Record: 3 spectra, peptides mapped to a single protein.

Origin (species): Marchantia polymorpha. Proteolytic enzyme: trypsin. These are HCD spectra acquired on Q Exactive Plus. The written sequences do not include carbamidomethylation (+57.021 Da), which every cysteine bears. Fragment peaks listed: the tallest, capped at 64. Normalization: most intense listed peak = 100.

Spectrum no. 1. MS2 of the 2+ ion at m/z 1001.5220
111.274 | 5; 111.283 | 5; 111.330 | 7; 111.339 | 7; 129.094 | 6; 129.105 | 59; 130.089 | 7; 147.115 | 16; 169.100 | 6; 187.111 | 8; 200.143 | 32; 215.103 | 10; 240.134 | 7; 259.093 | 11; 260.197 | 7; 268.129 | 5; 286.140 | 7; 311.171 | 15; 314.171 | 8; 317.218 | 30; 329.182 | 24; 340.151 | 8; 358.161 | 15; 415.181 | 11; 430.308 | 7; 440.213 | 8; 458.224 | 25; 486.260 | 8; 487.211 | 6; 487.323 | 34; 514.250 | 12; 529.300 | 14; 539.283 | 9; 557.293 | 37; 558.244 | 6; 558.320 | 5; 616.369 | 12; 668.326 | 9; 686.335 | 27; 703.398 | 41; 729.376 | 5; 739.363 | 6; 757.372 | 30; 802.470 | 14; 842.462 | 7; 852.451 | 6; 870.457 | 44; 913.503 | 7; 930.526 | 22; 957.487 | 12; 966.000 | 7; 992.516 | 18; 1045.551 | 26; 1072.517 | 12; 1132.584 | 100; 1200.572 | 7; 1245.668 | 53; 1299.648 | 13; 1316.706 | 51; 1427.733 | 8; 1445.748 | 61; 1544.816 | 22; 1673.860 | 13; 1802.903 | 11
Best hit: AKEEVEALSDQVSEGLGLK - 0.99
What each peak is: y_1-17 130.089 | y_1 147.115 | internal EE 259.093 | y_2 260.197 | b_3-18 311.171 | internal EAL 314.171 | y_3 317.218 | b_3 329.182 | internal EEV-18 340.151 | internal EEV 358.161 | b_4-18 440.213 | b_4 458.224 | y_5 487.323 | a_5 529.300 | b_5-18 539.283 | b_5 557.293 | y_6 616.369 | b_6-18 668.326 | b_6 686.335 | y_7 703.398 | a_7 729.376 | b_7-18 739.363 | b_7 757.372 | y_8 802.470 | a_8 842.462 | b_8-18 852.451 | b_8 870.457 | y_9-17 913.503 | y_9 930.526 | b_9 957.487 | y_18^2 966.000 | precursor-18^2 992.516 | y_10 1045.551 | b_10 1072.517 | y_11 1132.584 | b_11 1200.572 | y_12 1245.668 | b_12 1299.648 | y_13 1316.706 | y_14-18 1427.733 | y_14 1445.748 | y_15 1544.816 | y_16 1673.860 | y_17 1802.903

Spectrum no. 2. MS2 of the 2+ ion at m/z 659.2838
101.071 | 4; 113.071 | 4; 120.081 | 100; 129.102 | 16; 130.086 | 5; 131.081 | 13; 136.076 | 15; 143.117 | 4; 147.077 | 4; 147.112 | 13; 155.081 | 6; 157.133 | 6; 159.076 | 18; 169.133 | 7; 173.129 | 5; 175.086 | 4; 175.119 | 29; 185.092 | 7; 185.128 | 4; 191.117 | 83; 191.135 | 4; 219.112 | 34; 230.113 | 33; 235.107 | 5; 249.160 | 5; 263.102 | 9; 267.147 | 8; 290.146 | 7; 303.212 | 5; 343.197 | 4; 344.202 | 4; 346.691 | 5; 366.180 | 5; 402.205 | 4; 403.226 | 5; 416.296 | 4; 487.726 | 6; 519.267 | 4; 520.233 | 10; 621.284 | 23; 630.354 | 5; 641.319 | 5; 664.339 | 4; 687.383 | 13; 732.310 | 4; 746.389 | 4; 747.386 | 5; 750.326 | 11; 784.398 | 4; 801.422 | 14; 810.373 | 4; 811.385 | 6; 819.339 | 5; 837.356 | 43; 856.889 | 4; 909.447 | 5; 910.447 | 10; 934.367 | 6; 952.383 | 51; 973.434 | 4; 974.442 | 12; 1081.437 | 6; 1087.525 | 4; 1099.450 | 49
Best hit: AFFDSETTEDR - 0.99
What each peak is: F immonium 120.081 | y_1 175.119 | a_2 191.117 | b_2 219.112 | internal FD-28 235.107 | internal FD 263.102 | y_2 290.146 | b_3 366.180 | y_4 520.233 | y_5 621.284 | y_6-18 732.310 | y_6 750.326 | y_7-18 819.339 | y_7 837.356 | y_8-18 934.367 | y_8 952.383 | y_9-18 1081.437 | y_9 1099.450

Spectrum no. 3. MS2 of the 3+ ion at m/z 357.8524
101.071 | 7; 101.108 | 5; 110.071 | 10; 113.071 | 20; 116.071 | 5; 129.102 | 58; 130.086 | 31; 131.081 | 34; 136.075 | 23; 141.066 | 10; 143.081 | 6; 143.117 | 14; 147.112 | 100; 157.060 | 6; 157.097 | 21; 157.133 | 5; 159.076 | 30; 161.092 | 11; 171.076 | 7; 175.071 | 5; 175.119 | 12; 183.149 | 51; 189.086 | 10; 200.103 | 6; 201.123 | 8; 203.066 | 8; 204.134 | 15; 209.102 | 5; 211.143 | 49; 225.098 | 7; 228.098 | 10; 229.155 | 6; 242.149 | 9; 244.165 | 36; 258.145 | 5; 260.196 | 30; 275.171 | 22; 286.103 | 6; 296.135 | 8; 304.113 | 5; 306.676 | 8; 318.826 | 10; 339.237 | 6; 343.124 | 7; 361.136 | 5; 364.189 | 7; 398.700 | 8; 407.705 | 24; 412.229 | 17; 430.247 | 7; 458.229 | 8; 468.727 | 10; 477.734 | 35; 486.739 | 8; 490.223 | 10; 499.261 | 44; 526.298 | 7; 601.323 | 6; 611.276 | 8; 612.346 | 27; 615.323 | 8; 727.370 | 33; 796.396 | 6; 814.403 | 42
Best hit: VGTSDISHAGK - 0.99
What each peak is: K immonium 101.108 | H immonium 110.071 | a_2 129.102 | y_1-17 130.086 | internal GT-28 131.081 | internal GT-18 141.066 | y_1 147.112 | b_2 157.097 | internal GT 159.076 | internal TS-28 161.092 | internal TS-18 171.076 | internal SD-28 175.071 | internal TS 189.086 | internal IS 201.123 | internal SD 203.066 | y_2 204.134 | internal HA 209.102 | internal SH 225.098 | b_3 258.145 | y_3 275.171 | internal TSD-18 286.103 | internal SHA 296.135 | internal TSD 304.113 | y_6^2 306.676 | internal GTSD 361.136 | y_7^2 364.189 | y_8-18^2 398.700 | y_8^2 407.705 | y_4 412.229 | y_9^2 458.229 | y_10-18^2 477.734 | y_10^2 486.739 | y_5 499.261 | y_6 612.346 | y_7 727.370 | y_8-18 796.396 | y_8 814.403

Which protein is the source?
Low-temperature-induced 65 kDa protein (AXG93_1921s1000, A0A176WLX3).

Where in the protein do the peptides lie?
VGTSDISHAGK (36-46), AFFDSETTEDR (175-185), AKEEVEALSDQVSEGLGLK (266-284).

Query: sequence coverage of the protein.
A total of 41 of 321 residues (13%).